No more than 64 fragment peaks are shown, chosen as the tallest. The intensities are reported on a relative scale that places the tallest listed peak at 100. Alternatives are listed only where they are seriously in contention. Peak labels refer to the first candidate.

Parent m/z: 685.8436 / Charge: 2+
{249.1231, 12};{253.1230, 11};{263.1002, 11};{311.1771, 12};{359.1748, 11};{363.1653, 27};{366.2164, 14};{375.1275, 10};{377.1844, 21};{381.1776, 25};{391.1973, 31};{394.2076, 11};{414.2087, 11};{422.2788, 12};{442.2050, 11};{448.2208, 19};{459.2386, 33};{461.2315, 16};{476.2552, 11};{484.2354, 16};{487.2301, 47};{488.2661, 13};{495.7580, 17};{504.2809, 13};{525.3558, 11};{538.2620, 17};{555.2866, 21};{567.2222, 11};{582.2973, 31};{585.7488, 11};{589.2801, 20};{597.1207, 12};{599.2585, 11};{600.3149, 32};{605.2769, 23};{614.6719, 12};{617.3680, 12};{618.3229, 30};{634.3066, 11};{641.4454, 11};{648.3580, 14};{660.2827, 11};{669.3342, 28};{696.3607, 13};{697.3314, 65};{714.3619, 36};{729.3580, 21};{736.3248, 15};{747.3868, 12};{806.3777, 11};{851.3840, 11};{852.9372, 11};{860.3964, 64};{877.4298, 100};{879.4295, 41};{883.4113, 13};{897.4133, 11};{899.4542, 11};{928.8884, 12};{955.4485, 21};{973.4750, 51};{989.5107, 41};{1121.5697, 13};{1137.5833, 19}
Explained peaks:
  381.18 y3+ +FTN
  487.23 b5+
  600.31 b6+ +I
  714.36 b7+ +N
  877.43 b8+ +Y
  1137.58 b10+ +IF
  363.17 y3-H2O+
  476.26 y4-H2O+
  582.30 b6-H2O+
  696.36 b7-H2O+
  697.33 b7-NH3+
  860.40 b8-NH3+
  973.48 b9-NH3+
  459.24 a5+
  391.20 int INY
  504.28 int IINY
Proposed sequence: MGANIINYIFTN
Probability: 99%
PTMs: none | Calculated monoisotopic mass: 1369.6700 Da | Precursor mass error: +1.9 ppm | Bond coverage: 6 of 11 | Neutral mass: 1369.673 Da

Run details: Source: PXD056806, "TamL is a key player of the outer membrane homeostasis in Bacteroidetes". The specimen is from Flavobacterium johnsoniae. Digested with trypsin. Acquired on timsTOF Pro.